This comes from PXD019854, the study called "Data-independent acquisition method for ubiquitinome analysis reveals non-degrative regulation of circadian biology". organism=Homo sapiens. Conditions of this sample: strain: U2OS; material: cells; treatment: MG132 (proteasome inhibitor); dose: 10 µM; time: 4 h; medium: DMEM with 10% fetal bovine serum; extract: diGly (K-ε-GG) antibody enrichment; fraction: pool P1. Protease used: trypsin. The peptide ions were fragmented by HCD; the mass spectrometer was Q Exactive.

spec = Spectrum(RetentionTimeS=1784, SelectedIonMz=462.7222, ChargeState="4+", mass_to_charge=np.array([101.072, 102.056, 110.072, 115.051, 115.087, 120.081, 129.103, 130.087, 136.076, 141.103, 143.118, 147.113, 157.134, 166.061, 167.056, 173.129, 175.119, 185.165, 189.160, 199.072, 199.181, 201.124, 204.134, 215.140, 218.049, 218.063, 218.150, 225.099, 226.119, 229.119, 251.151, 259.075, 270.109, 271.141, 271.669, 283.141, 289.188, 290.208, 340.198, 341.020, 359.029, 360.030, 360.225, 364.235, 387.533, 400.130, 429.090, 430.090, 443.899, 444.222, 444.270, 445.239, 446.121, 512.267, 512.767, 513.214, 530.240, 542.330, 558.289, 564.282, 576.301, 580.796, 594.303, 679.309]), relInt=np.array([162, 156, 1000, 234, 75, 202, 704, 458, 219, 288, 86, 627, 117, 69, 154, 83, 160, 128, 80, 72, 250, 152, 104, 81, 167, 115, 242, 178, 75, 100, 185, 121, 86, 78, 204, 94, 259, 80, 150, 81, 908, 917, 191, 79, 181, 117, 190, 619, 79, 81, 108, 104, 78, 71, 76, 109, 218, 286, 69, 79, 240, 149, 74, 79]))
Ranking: {"HM[+15.9949]DLK[+114.0429]QM[+15.9949]ELDTAAAK": 0.99}
PTMs: oxidation on M2, a diglycine remnant of ubiquitin on K5 and oxidation on M7
Chemical formula: C75H126N22O28S2
Calculated mass: 1846.8553 Da
Precursor mass error: +2.4 ppm
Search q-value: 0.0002
Species: Homo sapiens
Neutral mass: 1846.860 Da
Order taken from the database: H1-D3, K5-L9, D10-T11
What each peak is: 110.072 (imm. H) | 129.103 (y1-H2O) | 147.113 (y1) | 130.087 (y1-NH3) | 289.188 (y3) | 218.150 (y2) | 576.301 (y6) | 360.225 (y4) | 101.072 (imm. Q) | 102.056 (imm. E) | 201.124 (y2-NH3) | 400.130 (b3) | 513.214 (b4) | 558.289 (y6-H2O)